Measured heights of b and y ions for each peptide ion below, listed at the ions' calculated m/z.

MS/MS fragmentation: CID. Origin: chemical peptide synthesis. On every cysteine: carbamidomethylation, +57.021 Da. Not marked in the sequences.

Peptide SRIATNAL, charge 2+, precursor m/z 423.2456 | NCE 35
132.102	186	y1
203.139	121	y2
214.634	1	b4++
244.140	73	b2
265.158	3	b5++
322.180	14	b6++
357.698	999	b7++
379.730	3	y7++
418.230	1	y4
428.262	314	b4
489.267	24	y5
529.309	176	b5
602.351	91	y6
643.352	241	b6
714.389	991	b7
758.452	1	y7

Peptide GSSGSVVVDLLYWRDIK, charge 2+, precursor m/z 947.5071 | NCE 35
289.114	10	b4
375.224	51	y3
376.146	22	b5
475.215	49	b6
531.325	135	y4
574.283	85	b7
611.335	11	y9++
660.869	18	y10++
673.352	56	b8
710.403	113	y11++
717.404	393	y5
759.938	67	y12++
760.399	64	b14++
788.378	155	b9
803.454	77	y13++
817.912	60	b15++
874.454	36	b16++
875.480	194	y15++
880.468	611	y6
901.463	104	b10
918.996	150	y16++
993.552	357	y7
1014.547	58	b11
1106.636	999	y8
1177.610	66	b12
1221.663	644	y9
1320.731	506	y10
1363.689	38	b13
1419.799	346	y11
1518.868	49	y12
1519.790	156	b14
1605.900	19	y13
1634.817	657	b15
1662.921	2	y14
1747.901	152	b16
1749.953	10	y15

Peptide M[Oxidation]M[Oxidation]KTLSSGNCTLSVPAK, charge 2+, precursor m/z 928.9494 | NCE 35
295.078	42	b2
315.203	875	y3
414.271	165	y4
423.173	117	b3
438.236	18	y8++
495.258	9	y9++
501.303	234	y5
524.221	83	b4
567.285	6	y11++
571.736	25	b10++
614.387	109	y6
622.259	16	b11++
637.305	191	b5
667.343	73	y13++
715.435	134	y7
717.867	87	y14++
722.317	68	b13++
724.337	126	b6
771.852	70	b14++
781.914	488	y15++
811.369	112	b7
820.378	30	b15++
855.432	161	y16++
855.897	161	b16++
868.390	54	b8
875.466	464	y8
982.433	60	b9
989.508	90	y9
1046.530	295	y10
1133.562	435	y11
1142.464	22	b10
1220.594	765	y12
1243.512	42	b11
1333.678	360	y13
1356.596	151	b12
1434.726	542	y14
1443.628	81	b13
1542.696	999	b14
1562.821	109	y15
1639.749	1	b15
1710.786	19	b16

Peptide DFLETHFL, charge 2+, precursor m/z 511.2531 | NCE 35
259.142	1	y4++
263.103	506	b2
279.170	63	y2
323.663	2	y5++
372.172	4	b6++
376.187	280	b3
380.205	123	y6++
416.229	65	y3
445.706	34	b7++
453.740	38	y7++
505.229	1	b4
517.277	220	y4
606.277	31	b5
646.320	722	y5
743.336	87	b6
759.404	999	y6
890.404	105	b7
906.472	1	y7

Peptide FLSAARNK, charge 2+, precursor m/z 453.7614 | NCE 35
147.113	205	y1
261.156	175	y2
261.160	175	b2
280.169	12	y5++
323.685	332	y6++
323.687	332	b6++
348.192	59	b3
380.227	121	y7++
380.709	121	b7++
417.257	48	y3
419.229	46	b4
488.294	98	y4
490.266	14	b5
559.331	112	y5
646.363	999	y6
646.367	999	b6
759.447	70	y7
760.410	465	b7

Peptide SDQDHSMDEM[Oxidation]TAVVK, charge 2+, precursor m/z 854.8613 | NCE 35
246.181	64	y2
331.125	36	b3
345.250	155	y3
397.210	5	y7++
401.145	15	b7++
416.287	559	y4
446.152	58	b4
454.723	48	y8++
517.334	66	y5
520.244	31	y9++
523.180	22	b9++
583.211	475	b5
596.698	50	b10++
632.289	738	y11++
647.222	42	b11++
664.370	371	y6
670.243	476	b6
682.740	350	b12++
689.802	194	y12++
732.274	316	b13++
753.832	388	y13++
781.809	287	b14++
793.412	743	y7
801.283	382	b7
811.345	213	y14++
908.439	380	y8
916.310	857	b8
1039.480	501	y9
1045.353	278	b9
1126.512	999	y10
1192.388	95	b10
1263.571	154	y11
1293.436	155	b11
1364.473	183	b12
1378.598	112	y12
1463.541	662	b13
1562.610	269	b14

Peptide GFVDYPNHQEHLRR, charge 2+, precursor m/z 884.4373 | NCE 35
304.166	2	b3
331.220	4	y2
419.193	4	b4
444.304	3	y3
465.709	2	b8++
488.265	13	y7++
545.287	13	y8++
581.363	54	y4
582.256	17	b5
593.813	42	y9++
594.259	42	b10++
675.345	999	y10++
679.309	2	b6
710.406	8	y5
719.331	3	b12++
732.858	31	y11++
782.392	6	y12++
793.352	7	b7
797.381	18	b13++
838.464	13	y6
930.410	6	b8
975.523	9	y7
1058.469	8	b9
1089.566	2	y8
1186.619	5	y9
1187.512	46	b10
1324.571	4	b11
1349.682	1	y10
1437.655	5	b12
1464.709	1	y11
1593.756	32	b13

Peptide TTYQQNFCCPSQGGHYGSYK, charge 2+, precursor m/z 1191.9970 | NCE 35
397.208	18	y3
454.230	209	y4
542.246	20	y10++
590.773	27	y11++
617.293	263	y5
622.283	75	b5
736.326	81	b6
754.352	261	y6
811.373	97	y7
868.395	878	y8
883.394	256	b7
945.388	185	y16++
965.386	234	b16++
996.453	128	y9
1037.412	102	b18++
1043.425	92	b8
1083.485	154	y10
1090.949	589	y18++
1118.944	92	b19++
1141.473	181	y19++
1180.538	999	y11
1203.456	67	b9
1340.569	615	y12
1500.599	746	y13
1515.599	181	b12
1572.621	158	b13
1629.642	132	b14
1647.668	592	y14
1761.711	307	y15
1766.701	157	b15
1889.769	69	y16
1929.764	234	b16
1986.786	84	b17

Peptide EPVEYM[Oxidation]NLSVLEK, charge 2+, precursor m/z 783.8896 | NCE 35
227.103	2	b2
276.155	167	y2
326.171	10	b3
389.239	656	y3
455.214	25	b4
475.255	15	y8++
488.308	258	y4
556.786	83	y9++
575.340	999	y5
618.277	40	b5
621.308	367	y10++
670.842	390	y11++
688.424	279	y6
719.368	142	y12++
765.312	427	b6
802.467	598	y7
879.355	32	b7
949.502	922	y8
992.439	38	b8
1079.471	18	b9
1112.566	752	y9
1178.540	53	b10
1241.608	223	y10
1291.624	22	b11
1340.677	41	y11
1420.667	56	b12
1437.729	7	y12

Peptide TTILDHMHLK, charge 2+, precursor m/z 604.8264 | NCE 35
203.103	61	b2
260.197	125	y2
316.187	92	b3
333.181	15	y5++
341.182	6	b6++
390.695	45	y6++
397.256	179	y3
429.271	76	b4
447.237	142	y7++
475.232	126	b8++
503.779	999	y8++
528.296	275	y4
531.774	186	b9++
544.298	196	b5
554.303	208	y9++
665.355	704	y5
681.357	141	b6
780.382	740	y6
812.397	159	b7
893.466	764	y7
949.456	295	b8
1006.550	291	y8
1062.540	381	b9
1107.598	9	y9

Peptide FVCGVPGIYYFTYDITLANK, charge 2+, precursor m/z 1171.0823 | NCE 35
332.193	7	y3
407.175	27	b3
445.277	12	y4
464.196	65	b4
546.325	31	y5
563.265	170	b5
593.311	6	y10++
659.409	15	y6
660.317	12	b6
717.339	5	b7
756.374	6	y12++
774.436	25	y7
830.423	74	b8
841.427	7	y14++
889.954	186	y15++
937.499	35	y8
939.488	31	y16++
993.486	55	b9
1038.547	57	y9
1048.014	112	y18++
1097.548	24	y19++
1156.550	42	b10
1185.615	38	y10
1303.618	33	b11
1348.678	78	y11
1404.666	16	b12
1511.742	150	y12
1567.729	17	b13
1624.826	28	y13
1681.847	23	y14
1682.756	19	b14
1778.900	999	y15
1795.840	13	b15
1877.968	8	y16
1896.888	7	b16
1934.990	13	y17

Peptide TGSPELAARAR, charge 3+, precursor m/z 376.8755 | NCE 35
159.076	141	b2
175.119	10	y1
237.151	4	y4++
246.108	137	b3
246.156	137	y2
272.669	17	y5++
329.211	75	y6++
393.733	37	y7++
442.235	999	b9++
442.259	999	y8++
472.204	9	b5
473.294	7	y4
485.775	494	y9++
514.286	264	y10++
544.331	1	y5
585.288	1	b6
656.325	1	b7
657.415	1	y6
727.362	2	b8